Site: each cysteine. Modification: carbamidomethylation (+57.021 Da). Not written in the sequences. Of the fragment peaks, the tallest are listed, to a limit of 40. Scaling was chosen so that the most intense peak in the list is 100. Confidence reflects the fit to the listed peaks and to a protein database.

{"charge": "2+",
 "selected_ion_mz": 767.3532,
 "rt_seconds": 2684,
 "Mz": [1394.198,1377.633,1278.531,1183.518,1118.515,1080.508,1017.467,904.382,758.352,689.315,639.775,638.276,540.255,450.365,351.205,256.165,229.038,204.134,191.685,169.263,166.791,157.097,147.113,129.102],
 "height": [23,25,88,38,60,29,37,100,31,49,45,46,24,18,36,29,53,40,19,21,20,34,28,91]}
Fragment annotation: {"147.113": "y1", "204.134": "y2", "351.205": "y3", "638.276": "y6", "904.382": "y8", "1017.467": "y9", "1118.515": "y10", "1278.531": "y11", "639.775": "y11 2+", "1377.633": "y12", "689.315": "y12 2+", "157.097": "b2", "256.165": "b3", "1183.518": "b11", "129.102": "a2", "758.352": "parent-H2O 2+"}
Hits:
1. GVVCTLHEGDDFGK 0.99
Calculated mass: 1532.6929 Da
Precursor mass error: -0.7 ppm
Explained intensity: 79%
Protein's organism: Homo sapiens
Neutral mass: 1532.692 Da
Order not fixed by the main ion series: G1-V2, H7-E8, G9-D11

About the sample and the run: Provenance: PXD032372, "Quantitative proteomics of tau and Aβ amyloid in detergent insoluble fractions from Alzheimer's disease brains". Origin (species): Homo sapiens. Conditions of this sample: material: frontal cortex; clinical group: Alzheimer's disease. Enzymatic digestion was performed using trypsin. Run on Orbitrap Eclipse, fragmented with HCD.